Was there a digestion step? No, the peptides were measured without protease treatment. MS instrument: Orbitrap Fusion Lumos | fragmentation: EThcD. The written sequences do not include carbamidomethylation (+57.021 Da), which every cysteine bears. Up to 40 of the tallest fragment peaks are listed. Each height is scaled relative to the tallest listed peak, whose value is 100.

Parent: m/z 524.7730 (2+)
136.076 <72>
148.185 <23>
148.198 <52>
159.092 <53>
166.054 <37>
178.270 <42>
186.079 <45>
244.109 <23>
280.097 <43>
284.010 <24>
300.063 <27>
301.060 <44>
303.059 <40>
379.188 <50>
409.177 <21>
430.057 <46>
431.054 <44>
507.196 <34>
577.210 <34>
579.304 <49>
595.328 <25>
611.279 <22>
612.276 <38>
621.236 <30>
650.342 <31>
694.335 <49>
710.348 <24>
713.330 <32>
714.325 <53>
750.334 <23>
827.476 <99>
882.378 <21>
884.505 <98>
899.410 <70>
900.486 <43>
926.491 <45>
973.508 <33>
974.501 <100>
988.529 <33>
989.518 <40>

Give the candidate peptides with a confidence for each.
QPIDSIRGY (0.99)

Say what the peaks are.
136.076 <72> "immonium Y"
148.185 <23> "?"
148.198 <52> "?"
159.092 <53> "?"
166.054 <37> "?"
178.270 <42> "?"
186.079 <45> "?"
244.109 <23> "?"
280.097 <43> "?"
284.010 <24> "?"
300.063 <27> "?"
301.060 <44> "?"
303.059 <40> "?"
379.188 <50> "z3"
409.177 <21> "?"
430.057 <46> "?"
431.054 <44> "?"
507.196 <34> "?"
577.210 <34> "?"
579.304 <49> "z5"
595.328 <25> "y5"
611.279 <22> "?"
612.276 <38> "?"
621.236 <30> "?"
650.342 <31> "?"
694.335 <49> "z6"
710.348 <24> "y6"
713.330 <32> "?"
714.325 <53> "?"
750.334 <23> "?"
827.476 <99> "c7"
882.378 <21> "?"
884.505 <98> "c8"
899.410 <70> "?"
900.486 <43> "?"
926.491 <45> "?"
973.508 <33> "?"
974.501 <100> "?"
988.529 <33> "?"
989.518 <40> "?"

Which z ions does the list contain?
z3, z5 and z6.

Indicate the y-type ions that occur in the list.
y5 and y6.

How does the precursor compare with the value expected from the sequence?
Since the calculated m/z is 524.7747, the error works out to -3.3 ppm.